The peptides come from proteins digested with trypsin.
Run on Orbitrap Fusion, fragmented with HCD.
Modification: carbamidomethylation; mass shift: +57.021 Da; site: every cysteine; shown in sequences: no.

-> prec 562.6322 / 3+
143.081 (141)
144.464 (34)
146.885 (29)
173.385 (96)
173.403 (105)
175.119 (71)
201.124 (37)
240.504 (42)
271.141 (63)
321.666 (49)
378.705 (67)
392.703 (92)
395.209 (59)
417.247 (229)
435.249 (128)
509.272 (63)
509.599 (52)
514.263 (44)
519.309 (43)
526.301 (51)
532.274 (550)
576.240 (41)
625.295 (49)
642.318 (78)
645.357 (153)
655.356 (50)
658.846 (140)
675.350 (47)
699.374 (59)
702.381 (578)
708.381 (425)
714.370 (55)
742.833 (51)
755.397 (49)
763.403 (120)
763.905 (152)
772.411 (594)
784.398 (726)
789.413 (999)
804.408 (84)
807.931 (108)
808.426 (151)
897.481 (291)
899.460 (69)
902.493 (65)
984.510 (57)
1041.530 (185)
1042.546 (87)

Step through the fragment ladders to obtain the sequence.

The neutral mass of the precursor (m/z 562.6322, 3+) is 1684.875 Da.

y-ion ladder, read starting at the C-terminus, from H2O plus a proton (19.018):
y1 175.119: +156.101 = R
y3 417.247: +242.128 = maybe E + L/I, or K + N; order not shown
y4 532.274: +115.027 = D
y5 645.357: +113.083 = L/I
y6 702.381: +57.024 = G
y7 789.413: +87.032 = S
y8 902.493: +113.080 = L/I
Whole peptide (MH+) minus the last y ion: 783.39 = a gap, left open

The b ions, taken from the N-terminus, build up from a proton (1.007):
b2 143.081: +142.074 = maybe A + A
b3 271.141: +128.060 = Q
b? 655.356: +384.215 = a gap, left open
b? 784.398: +129.042 = E
b? 897.481: +113.083 = L/I
b? 984.510: +87.029 = S
b? 1041.530: +57.020 = G

Together the steps give [gap 142.074]Q[gap 384.215]ELSGLD[gap 242.128]R, with each open stretch written as its mass. L is written for L/I.

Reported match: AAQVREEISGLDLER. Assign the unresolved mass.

AA accounts for the 142.074 gap (calc. 142.074).
VRE accounts for the 384.215 gap (calc. 384.212).
LE accounts for the 242.128 gap (calc. 242.127).
Total: 1684.874 Da calculated, 1684.875 Da from the precursor.

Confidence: 0.99
Assigned peaks: {"b2": 143.081, "y1": 175.119, "internal IS": 201.124, "b3": 271.141, "b7(2+)": 392.703, "y7(2+)": 395.209, "y3": 417.247, "y4-18": 514.263, "y4": 532.274, "y5": 645.357, "b6": 655.356, "y11(2+)": 658.846, "y12-18(2+)": 699.374, "y6": 702.381, "y12(2+)": 708.381, "y13-18(2+)": 763.403, "y13-18(2+) 13C": 763.905, "y13(2+)": 772.411, "b7": 784.398, "y7": 789.413, "y14(2+)": 807.931, "y14(2+) 13C": 808.426, "b8": 897.481, "y8": 902.493, "b9": 984.510, "b10": 1041.530}